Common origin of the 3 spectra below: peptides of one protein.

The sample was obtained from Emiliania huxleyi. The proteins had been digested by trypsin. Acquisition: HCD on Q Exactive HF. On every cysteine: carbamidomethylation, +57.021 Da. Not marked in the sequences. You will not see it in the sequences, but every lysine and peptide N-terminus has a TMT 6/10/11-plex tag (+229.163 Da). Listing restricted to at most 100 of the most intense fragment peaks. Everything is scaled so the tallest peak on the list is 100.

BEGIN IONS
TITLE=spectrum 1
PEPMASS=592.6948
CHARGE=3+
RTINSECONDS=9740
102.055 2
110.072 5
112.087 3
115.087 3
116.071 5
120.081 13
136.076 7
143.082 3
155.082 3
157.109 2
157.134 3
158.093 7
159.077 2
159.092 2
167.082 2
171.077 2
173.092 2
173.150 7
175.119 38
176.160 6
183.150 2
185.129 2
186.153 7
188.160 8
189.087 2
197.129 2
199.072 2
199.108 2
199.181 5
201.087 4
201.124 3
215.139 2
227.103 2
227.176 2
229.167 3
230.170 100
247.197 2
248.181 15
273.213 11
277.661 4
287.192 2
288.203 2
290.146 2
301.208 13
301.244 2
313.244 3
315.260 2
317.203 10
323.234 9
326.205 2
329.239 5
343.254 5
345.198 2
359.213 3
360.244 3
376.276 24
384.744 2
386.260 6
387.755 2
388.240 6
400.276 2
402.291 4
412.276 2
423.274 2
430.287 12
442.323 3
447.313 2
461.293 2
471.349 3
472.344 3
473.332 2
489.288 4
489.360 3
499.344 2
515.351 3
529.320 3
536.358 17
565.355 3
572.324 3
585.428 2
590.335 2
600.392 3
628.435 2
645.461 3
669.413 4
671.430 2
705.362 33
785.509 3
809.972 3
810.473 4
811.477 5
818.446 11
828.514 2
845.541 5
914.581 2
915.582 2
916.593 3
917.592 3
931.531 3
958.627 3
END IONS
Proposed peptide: ASTTDLLAELKR
Chance of being right: 99%
Competing matches: none in contention
Labelled peaks: 230.170 cleaved tag | 175.119 y1+ | 705.362 b5+ | 536.358 y7++ | 301.208 b1+ | 273.213 a1+ | 818.446 b6+ | 323.234 y3++ | 158.093 y1-NH3+ | 388.240 b2+ | 845.541 y5+ | 489.288 b3+ | 931.531 b7+ | 515.351 y2-NH3+ | 112.087 immonium R-NH3 | 600.392 ELK internal | 645.461 y3+ | 958.627 y6+ | 572.324 b4-H2O+ | 360.244 a2+ | 628.435 y3-NH3+ | 423.274 y5++ | 590.335 b4+ | 102.055 immonium E | 828.514 y5-NH3+ | 671.430 AELK internal | 387.755 y4++ | 461.293 a3+ | 157.109 y1-H2O+

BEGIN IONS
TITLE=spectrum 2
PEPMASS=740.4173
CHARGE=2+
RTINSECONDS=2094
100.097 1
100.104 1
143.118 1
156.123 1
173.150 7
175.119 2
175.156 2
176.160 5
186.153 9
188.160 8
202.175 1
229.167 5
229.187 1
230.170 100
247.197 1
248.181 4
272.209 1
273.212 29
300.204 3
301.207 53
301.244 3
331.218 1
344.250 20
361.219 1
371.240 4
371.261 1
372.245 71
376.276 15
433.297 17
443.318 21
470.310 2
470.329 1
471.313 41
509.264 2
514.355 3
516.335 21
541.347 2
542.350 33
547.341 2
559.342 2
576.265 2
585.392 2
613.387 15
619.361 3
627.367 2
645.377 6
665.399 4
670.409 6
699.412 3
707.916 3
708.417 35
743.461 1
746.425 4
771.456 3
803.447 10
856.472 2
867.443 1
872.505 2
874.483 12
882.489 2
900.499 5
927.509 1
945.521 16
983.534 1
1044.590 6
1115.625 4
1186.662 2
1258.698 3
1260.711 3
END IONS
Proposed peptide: AAVAAGTEM[Oxidation]GK
Chance of being right: 99%
Competing matches: none in contention
Labelled peaks: 230.170 cleaved tag | 372.245 b2+ | 301.207 b1+ | 471.313 b3+ | 708.417 prec-CH4SO++ | 542.350 b4+ | 273.212 a1+ | 443.318 a3+ | 516.335 y3-CH4SO+ | 344.250 a2+ | 433.297 y2+ | 945.521 y8-CH4SO+ | 376.276 y1+ | 613.387 b5+ | 874.483 y7-CH4SO+ | 803.447 y6-CH4SO+ | 1044.590 y9-CH4SO+ | 670.409 b6+ | 645.377 y4-CH4SO+ | 900.499 b8+ | 1115.625 y10-CH4SO+ | 746.425 y5-CH4SO+ | 771.456 b7+ | 514.355 a4+ | 872.505 a8+ | 882.489 b8-H2O+ | 585.392 a5+ | 743.461 a7+ | 983.534 b9-CH4SO+ | 867.443 y6+

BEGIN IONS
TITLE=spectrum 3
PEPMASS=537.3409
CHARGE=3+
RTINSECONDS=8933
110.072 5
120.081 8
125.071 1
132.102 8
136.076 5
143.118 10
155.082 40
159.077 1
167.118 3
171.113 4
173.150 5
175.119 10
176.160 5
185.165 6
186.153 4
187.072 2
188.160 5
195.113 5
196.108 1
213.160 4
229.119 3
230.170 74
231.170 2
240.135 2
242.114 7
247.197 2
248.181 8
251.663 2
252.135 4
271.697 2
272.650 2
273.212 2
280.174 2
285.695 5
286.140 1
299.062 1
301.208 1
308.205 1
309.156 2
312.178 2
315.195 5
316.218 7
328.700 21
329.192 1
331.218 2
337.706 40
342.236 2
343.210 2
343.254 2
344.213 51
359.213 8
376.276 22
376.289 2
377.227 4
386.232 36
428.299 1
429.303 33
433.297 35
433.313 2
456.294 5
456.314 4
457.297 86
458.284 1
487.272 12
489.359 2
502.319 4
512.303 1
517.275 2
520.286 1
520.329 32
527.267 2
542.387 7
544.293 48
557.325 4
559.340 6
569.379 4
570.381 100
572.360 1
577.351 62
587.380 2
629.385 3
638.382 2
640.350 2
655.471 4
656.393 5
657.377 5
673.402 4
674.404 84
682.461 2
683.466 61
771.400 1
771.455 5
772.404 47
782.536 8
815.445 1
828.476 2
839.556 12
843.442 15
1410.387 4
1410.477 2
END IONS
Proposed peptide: NIILVGPPGSGK
Chance of being right: 99%
Competing matches: none in contention
Labelled peaks: 570.381 b3+ | 457.297 b2+ | 674.404 y5+ | 230.170 cleaved tag | 577.351 y4+ | 683.466 b4+ | 344.213 b1+ | 337.706 y5++ | 155.082 GP internal | 386.232 y6++ | 433.297 y2+ | 429.303 a2+ | 520.329 y3+ | 376.276 y1+ | 328.700 y5-H2O++ | 839.556 b6+ | 782.536 b5+ | 242.114 PGS internal | 316.218 a1+ | 542.387 a3+ | 559.340 y4-H2O+ | 185.165 LV-CO internal | 656.393 y5-H2O+ | 657.377 y5-NH3+ | 771.455 y6+ | 195.113 PP internal | 655.471 a4+ | 213.160 LV internal | 252.135 GPP internal | 377.227 y6-H2O++ | 502.319 y3-H2O+ | 167.118 PP-CO internal | 251.663 y3-H2O++ | 309.156 GPPG internal | 828.476 y7+ | 280.174 y4-H2O++ | 329.192 y5-NH3++ | 512.303 y9-NH3++

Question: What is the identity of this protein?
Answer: Adenylate kinase (EMIHUDRAFT_444171, R1CAB2).

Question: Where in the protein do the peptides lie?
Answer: ASTTDLLAELKR (8-19), NIILVGPPGSGK (28-39), AAVAAGTEMGK (63-73).

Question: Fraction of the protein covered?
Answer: Residue count: 35 covered of 241 total (15%).